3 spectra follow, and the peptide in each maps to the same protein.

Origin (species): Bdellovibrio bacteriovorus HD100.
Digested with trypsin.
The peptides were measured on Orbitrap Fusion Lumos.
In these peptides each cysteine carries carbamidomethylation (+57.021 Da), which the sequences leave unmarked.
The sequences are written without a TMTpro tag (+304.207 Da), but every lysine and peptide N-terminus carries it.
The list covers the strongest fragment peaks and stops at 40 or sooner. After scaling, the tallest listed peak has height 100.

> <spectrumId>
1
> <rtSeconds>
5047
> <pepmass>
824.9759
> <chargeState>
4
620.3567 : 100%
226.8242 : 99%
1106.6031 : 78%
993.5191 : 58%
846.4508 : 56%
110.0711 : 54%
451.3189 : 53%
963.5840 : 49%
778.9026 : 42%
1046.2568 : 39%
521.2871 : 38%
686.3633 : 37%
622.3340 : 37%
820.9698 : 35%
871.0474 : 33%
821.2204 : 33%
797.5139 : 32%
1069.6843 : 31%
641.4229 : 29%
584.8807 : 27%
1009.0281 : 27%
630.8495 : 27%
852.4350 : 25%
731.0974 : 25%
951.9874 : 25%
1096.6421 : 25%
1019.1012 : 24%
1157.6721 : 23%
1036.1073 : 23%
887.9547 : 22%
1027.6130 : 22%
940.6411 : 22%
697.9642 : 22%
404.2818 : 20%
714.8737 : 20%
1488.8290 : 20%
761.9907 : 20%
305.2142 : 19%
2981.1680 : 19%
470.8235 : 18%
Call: SEVPEFLHQGQFAQLLVEGKK
Probability correct: 0.99
Other contenders: none
Assignments: y1 = 451.3189 | y3 = 940.6411 | y3++ = 470.8235 | y4 = 1069.6843 | y5++ = 584.8807 | y6++ = 641.4229 | y7++ = 697.9642 | y8++ = 761.9907 | y9++ = 797.5139 | y10++ = 871.0474 | y12++ = 963.5840 | y13++ = 1027.6130 | y14+++ = 731.0974 | b2 = 521.2871 | b3 = 620.3567 | b5 = 846.4508 | b6 = 993.5191 | b7 = 1106.6031 | b8++ = 622.3340 | b9++ = 686.3633 | b10++ = 714.8737 | b11++ = 778.9026 | b12++ = 852.4350 | b13++ = 887.9547 | b14++ = 951.9874 | y13-NH3++ = 1019.1012 | imm H = 110.0711 | whole tag = 305.2142

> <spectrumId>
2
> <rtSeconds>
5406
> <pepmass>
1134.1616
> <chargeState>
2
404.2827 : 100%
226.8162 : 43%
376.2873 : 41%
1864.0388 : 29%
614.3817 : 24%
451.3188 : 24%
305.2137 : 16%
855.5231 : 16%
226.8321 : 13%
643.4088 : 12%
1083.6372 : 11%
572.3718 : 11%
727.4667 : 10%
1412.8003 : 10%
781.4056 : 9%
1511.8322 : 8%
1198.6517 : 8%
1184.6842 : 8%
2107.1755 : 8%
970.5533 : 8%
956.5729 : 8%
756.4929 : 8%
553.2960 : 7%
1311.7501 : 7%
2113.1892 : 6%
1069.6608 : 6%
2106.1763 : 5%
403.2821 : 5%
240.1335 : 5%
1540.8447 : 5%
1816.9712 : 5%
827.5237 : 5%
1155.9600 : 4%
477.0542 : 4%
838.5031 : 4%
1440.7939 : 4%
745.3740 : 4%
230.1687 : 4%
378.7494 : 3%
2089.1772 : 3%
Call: VPAALAELDLDQLYK
Probability correct: 0.99
Other contenders: none
Assignments: y1 = 451.3188 | y2 = 614.3817 | y3 = 727.4667 | y4 = 855.5231 | y5 = 970.5533 | y6 = 1083.6372 | y7 = 1198.6517 | y8 = 1311.7501 | y9 = 1440.7939 | y10 = 1511.8322 | y14 = 1864.0388 | b1 = 404.2827 | b3 = 572.3718 | b4 = 643.4088 | b5 = 756.4929 | b6 = 827.5237 | b7 = 956.5729 | b8 = 1069.6608 | b9 = 1184.6842 | b11 = 1412.8003 | b12 = 1540.8447 | y4-NH3 = 838.5031 | a1 = 376.2873 | internal PAA = 240.1335 | internal PAALAE = 553.2960 | whole tag = 305.2137

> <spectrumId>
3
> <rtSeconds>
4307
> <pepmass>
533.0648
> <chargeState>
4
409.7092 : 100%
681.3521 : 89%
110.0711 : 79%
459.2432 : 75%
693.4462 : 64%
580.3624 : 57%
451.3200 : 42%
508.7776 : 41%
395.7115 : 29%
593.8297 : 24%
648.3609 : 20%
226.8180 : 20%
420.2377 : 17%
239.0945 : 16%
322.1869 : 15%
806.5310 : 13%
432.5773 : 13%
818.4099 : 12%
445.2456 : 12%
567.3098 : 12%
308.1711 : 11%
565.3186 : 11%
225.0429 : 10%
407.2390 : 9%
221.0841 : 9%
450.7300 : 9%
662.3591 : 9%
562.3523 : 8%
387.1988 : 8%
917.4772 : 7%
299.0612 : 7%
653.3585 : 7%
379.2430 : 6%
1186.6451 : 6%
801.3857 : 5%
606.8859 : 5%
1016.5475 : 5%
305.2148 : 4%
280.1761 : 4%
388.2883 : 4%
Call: DFNHVVIGHILEK
Probability correct: 0.99
Other contenders: none
Assignments: y1 = 451.3200 | y2 = 580.3624 | y3 = 693.4462 | y4 = 806.5310 | y8++ = 606.8859 | b1 = 420.2377 | b2 = 567.3098 | b3 = 681.3521 | b4 = 818.4099 | b4++ = 409.7092 | b5 = 917.4772 | b5++ = 459.2432 | b6 = 1016.5475 | b6++ = 508.7776 | b7++ = 565.3186 | b8 = 1186.6451 | b8++ = 593.8297 | b9++ = 662.3591 | y2-H2O = 562.3523 | b4-NH3 = 801.3857 | b5-NH3++ = 450.7300 | a3 = 653.3585 | internal IGH = 308.1711 | internal VIGH = 407.2390 | imm H = 110.0711 | whole tag = 305.2148

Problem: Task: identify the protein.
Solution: Phenylalanine--tRNA ligase beta subunit (pheT, Q6MMJ1).

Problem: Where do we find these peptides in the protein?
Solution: DFNHVVIGHILEK (44-56), SEVPEFLHQGQFAQLLVEGKK (655-675), VPAALAELDLDQLYK (694-708).

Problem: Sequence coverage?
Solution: 49 of 813 amino acid residues (6%).